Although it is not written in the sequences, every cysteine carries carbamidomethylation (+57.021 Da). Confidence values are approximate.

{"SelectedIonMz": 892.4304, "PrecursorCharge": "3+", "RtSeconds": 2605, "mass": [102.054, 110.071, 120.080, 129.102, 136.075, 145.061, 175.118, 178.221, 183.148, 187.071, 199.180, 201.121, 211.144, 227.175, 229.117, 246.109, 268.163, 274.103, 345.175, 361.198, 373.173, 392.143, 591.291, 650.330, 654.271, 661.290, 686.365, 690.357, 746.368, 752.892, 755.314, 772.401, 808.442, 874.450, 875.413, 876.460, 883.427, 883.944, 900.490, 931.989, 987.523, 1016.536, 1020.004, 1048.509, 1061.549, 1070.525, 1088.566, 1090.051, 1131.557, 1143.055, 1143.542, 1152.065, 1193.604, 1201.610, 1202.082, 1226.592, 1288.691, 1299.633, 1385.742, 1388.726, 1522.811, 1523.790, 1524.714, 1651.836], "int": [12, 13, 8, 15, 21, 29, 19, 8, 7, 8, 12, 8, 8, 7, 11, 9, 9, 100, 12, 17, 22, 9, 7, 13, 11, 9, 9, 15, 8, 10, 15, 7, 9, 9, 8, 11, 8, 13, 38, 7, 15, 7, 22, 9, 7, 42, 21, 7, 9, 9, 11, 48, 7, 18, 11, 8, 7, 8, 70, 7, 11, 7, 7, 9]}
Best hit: SGEVYTCQVEHPSLTSPLTVEWR
Probability: 99%
Modified residues: only the fixed ones | Elemental formula: C117H179N31O39S | Intensity explained: 68% | Bond coverage: 15 of 22 | Measured neutral mass: 2674.269 Da | Stretches of unproven order: S1-G2, C7-V9, S13-L14, P17-L18, T19-E21
Ion assignments: imm. E (102.054), imm. H (110.071), imm. Y (136.075), b2 (145.061), y1 (175.118), int(PL-CO) (183.148), int(GE) (187.071), int(SL) (201.121), int(PL) (211.144), int(EV) (229.117), a3 (246.109), b3 (274.103), a4 (345.175), y2 (361.198), b4 (373.173), y5 (690.357), y13-H2O²⁺ (752.892), y7 (900.490), y8 (987.523), y17²⁺ (1020.004), y18²⁺ (1070.525), y9 (1088.566), y19-H2O²⁺ (1143.055), y19-NH3²⁺ (1143.542), y19²⁺ (1152.065), y20²⁺ (1201.610), y11 (1288.691), y12 (1385.742), y13 (1522.811), y14 (1651.836)

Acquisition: Sample details: run type: standard. Peptides were fragmented with HCD. These are synthetic peptides, not a digest.